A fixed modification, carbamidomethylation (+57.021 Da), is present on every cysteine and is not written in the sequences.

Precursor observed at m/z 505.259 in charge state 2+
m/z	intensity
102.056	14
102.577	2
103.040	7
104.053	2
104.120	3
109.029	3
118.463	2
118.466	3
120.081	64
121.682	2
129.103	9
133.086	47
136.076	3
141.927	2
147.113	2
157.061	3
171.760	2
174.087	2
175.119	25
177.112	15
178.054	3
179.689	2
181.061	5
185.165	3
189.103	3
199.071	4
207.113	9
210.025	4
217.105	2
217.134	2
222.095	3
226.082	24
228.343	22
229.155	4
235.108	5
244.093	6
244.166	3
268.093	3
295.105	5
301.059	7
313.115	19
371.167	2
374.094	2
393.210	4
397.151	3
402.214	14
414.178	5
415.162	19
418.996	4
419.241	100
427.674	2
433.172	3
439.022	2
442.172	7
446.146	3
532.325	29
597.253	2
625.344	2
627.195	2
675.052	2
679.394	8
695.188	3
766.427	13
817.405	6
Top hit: ENSFLPFR, probability 99%
Monoisotopic mass: 1008.5029 Da
Share of listed intensity explained: 56%
Bond coverage: 5 of 7
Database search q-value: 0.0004
Measured neutral mass: 1008.503 Da
Matched peaks: y3 at 419.241; Imm-F at 120.081; y4 at 532.325; y1 at 175.119; b2-18 at 226.082; b3-18 at 313.115; a1 at 102.056; y3-17 at 402.214; y6 at 766.427; int. SF-28 at 207.113; y5 at 679.394; b2 at 244.093; int. SF at 235.108

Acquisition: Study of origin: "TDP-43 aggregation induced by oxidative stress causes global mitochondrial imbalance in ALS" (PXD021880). The analysed material came from Mus musculus. The enzyme used for digestion was trypsin. Spectra from Q Exactive HF. Where isotope peaks gave a fragment's charge, it was converted to its singly charged m/z.